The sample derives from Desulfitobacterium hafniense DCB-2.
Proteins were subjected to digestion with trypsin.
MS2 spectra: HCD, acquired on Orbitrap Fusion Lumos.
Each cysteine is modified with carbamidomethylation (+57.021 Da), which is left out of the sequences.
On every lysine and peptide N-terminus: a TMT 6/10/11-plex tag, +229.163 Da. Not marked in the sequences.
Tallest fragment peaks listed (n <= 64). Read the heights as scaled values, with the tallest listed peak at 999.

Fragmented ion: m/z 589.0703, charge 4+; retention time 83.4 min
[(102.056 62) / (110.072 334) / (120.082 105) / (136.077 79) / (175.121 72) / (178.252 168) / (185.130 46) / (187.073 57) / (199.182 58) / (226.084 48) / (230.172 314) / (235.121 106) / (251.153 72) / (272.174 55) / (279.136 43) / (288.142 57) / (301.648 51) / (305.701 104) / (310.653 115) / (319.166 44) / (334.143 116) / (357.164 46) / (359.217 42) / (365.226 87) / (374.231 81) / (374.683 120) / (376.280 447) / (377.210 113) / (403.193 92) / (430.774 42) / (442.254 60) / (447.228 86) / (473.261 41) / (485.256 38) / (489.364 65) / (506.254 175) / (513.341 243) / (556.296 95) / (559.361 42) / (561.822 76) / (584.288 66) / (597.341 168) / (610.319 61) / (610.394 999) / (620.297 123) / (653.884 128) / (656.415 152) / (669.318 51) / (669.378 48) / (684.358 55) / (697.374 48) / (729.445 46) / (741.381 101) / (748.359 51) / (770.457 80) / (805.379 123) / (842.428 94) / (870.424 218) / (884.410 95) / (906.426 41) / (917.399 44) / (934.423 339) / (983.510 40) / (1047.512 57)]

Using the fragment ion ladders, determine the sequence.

A precursor at m/z 589.0703 with charge 4+ means a neutral mass of 2352.252 Da.

The y series goes from the C-terminus, and its starting value is water plus a proton (19.018):
y1 376.280: +357.262 = K(+229.16)
y2 513.341: +137.061 = H
y3 610.394: +97.053 = P
MH+ exceeds the last y ion by 1742.87, corresponding to a gap of unknown composition

b ions in order from the N-terminus, measured from a proton (1.007):
b1 377.210: +376.203 = M(+15.99) with the terminal +229.16
b2 506.254: +129.044 = E
b3 620.297: +114.043 = N
b4 748.359: +128.062 = Q
b5 805.379: +57.020 = G
b6 934.423: +129.044 = E
b7 1047.512: +113.089 = L/I

From b 1047.512, y 610.394 and the neutral mass: 696.36 = a gap of unknown composition

Sequence with mass gaps: M[Oxidation]ENQGEL(696.36 Da)PHK. Mass does not tell L from I, so L stands for either.

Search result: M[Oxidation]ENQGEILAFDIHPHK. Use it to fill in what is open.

696.36: LAFDIH, 696.360 by calculation
Its calculated mass is 2352.230 Da, and the precursor gives 2352.252.

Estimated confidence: 99%
Assignments:
ion	m/z
y(1) +K	376.280
y(2) +H	513.341
y(3) +P	610.394
y(3)²⁺	305.701
y(4)²⁺ +H	374.231
y(5)²⁺ +I	430.774
y(7)²⁺ +FD	561.822
y(8)²⁺ +A	597.341
y(9)²⁺ +L	653.884
b(1) +M[Oxidation]	377.210
b(2) +E	506.254
b(3) +N	620.297
b(4) +Q	748.359
b(5) +G	805.379
b(6) +E	934.423
b(7) +I	1047.512
y(4)-H2O	729.445
b(2)-CH4SO	442.254
b(3)-CH4SO	556.296
b(4)-CH4SO	684.358
b(5)-CH4SO	741.381
b(6)-CH4SO	870.424
b(6)-NH3	917.399
b(7)-CH4SO	983.510
a(6)	906.426
int LA	185.130
int GE	187.073
int HP	235.121
int IH	251.153
int AFD	334.143
int LAFD	447.228
E immonium	102.056
H immonium	110.072
F immonium	120.082
cleaved tag	230.172